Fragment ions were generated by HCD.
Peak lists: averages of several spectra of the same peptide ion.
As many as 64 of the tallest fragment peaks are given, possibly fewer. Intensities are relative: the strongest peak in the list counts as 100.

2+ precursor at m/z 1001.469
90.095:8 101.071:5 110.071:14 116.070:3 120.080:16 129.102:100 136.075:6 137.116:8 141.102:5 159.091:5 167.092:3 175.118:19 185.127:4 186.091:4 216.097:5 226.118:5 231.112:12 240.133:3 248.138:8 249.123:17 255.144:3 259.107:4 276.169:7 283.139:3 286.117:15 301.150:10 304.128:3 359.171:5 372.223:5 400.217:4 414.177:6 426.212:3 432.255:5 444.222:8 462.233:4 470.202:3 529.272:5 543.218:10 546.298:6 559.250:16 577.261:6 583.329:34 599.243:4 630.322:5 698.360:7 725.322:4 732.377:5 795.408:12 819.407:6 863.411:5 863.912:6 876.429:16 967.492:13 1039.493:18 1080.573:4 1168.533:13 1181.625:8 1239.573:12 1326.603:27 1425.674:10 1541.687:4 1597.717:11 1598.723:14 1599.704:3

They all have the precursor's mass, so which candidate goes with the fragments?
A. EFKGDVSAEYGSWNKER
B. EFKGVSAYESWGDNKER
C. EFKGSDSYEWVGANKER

A

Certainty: near certain, 99%
Ions assigned:
ion	m/z
y11	1326.603
y1	175.118
y8	1039.493
a2	249.123
imm(F)	120.080
y7	876.429
b5-H2O	559.250
y14 13C	1598.723
y9	1168.533
y10	1239.573
y14	1597.717
internal KGD	301.150
y12	1425.674
b4-H2O	444.222
y4	546.298
y15²⁺ 13C	863.912
y6	819.407
b5	577.261
imm(Y)	136.075
imm(W)	159.091
y5	732.377
y3	432.255
y4-NH3	529.272
y15²⁺	863.411
b4	462.233
internal KGDV	400.217
b2-H2O	259.107
y14 13C2	1599.704